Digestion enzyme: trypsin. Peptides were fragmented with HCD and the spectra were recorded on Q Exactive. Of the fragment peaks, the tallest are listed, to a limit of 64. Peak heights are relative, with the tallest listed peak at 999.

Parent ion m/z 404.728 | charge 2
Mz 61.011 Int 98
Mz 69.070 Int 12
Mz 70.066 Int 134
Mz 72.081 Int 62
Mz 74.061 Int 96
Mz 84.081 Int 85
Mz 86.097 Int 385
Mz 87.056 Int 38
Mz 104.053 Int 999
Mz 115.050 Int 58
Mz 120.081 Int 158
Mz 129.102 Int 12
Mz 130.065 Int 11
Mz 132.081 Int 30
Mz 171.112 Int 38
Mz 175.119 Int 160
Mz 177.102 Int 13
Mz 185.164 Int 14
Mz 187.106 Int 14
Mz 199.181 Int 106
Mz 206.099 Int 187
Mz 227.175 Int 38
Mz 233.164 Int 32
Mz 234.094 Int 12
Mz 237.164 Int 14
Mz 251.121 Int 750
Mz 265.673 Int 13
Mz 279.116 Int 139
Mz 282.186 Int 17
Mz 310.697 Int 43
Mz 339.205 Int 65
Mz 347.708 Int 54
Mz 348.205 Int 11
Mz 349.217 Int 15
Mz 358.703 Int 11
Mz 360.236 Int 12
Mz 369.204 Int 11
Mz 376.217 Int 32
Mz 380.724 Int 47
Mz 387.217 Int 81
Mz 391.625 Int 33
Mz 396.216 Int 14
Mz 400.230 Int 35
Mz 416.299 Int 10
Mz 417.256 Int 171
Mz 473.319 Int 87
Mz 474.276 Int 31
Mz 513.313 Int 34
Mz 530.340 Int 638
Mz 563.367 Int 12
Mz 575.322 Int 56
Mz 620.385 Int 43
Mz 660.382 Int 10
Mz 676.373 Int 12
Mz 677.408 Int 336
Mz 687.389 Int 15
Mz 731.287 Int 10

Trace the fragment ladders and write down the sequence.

The precursor at m/z 404.728 with charge 2+ has a neutral mass of 807.441 Da.

y-ion series, C-terminus onward, starting at 19.018 (water plus a proton):
y1 175.119: +156.101 = R
y3 416.299: +241.180 = a gap that could be K + L/I
y4 473.319: +57.020 = G
y5 530.340: +57.021 = G
y6 677.408: +147.068 = F
Remaining mass between the last y ion and MH+: 131.04 = M

What the steps support is MFGG[241.180 Da]R; they leave the rest open.

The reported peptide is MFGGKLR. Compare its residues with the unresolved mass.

Gap 241.180 -> KL (241.179)
Total: 807.443 Da calculated, 807.441 Da from the precursor.

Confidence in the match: confident, 98%
Fragment annotation: immonium M = 104.053 | a2 = 251.121 | y5 = 530.340 | immonium L/I = 86.097 | y6 = 677.408 | y1 = 175.119 | immonium F = 120.081 | b2 = 279.116 | y4 = 473.319 | immonium K-NH3 = 84.081 | y6++ = 339.205 | GG internal = 115.050 | GG-CO internal = 87.056 | y5-NH3 = 513.313 | precursor-NH3++ = 396.216 | y4++ = 237.164 | y5++ = 265.673 | y3 = 416.299 | y6-NH3 = 660.382